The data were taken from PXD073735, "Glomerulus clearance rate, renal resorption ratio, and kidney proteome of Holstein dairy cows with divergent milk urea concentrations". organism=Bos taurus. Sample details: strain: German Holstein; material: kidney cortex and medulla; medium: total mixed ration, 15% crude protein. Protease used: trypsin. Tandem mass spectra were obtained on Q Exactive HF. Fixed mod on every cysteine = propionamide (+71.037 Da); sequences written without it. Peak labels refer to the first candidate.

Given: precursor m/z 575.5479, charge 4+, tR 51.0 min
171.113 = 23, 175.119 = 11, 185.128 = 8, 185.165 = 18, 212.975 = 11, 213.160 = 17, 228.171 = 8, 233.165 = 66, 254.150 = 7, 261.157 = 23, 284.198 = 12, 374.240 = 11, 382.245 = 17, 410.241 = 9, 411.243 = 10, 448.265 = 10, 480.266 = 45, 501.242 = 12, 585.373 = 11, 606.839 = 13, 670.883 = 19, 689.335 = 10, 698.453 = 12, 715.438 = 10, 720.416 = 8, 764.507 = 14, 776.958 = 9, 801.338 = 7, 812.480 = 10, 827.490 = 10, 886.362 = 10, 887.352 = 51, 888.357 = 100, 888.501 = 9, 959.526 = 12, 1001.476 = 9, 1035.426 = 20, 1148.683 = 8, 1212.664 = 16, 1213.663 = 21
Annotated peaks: y1+ (175.119) | y11++ (501.242) | b5+ (585.373) | y8+ (689.335) | b6+ (698.453) | y11+ (1001.476)
Possible peptides:
  RLTTIIEEAEAAPSQGGGASGQR (prob. 90%)
Chemical formula: C94H159N31O36
Error: +2.6 ppm
Cleavages seen: 5 of 22
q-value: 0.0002
Protein's organism: Bos taurus
Precursor neutral mass: 2298.162 Da
Order taken from the database: R1-I5, E7-A12, P13-Q15, G16-Q22
Looks chimeric with: VAIVKPGVPM(ox)EIVLNK, charge 3, m/z 575.01; its peaks: b2+ (171.113) | y2+ (261.157) | b3+ (284.198) | y3+ (374.240) | y6+ (715.438) | b8+ (764.507) | y8+ (959.526) | y11+ (1212.664)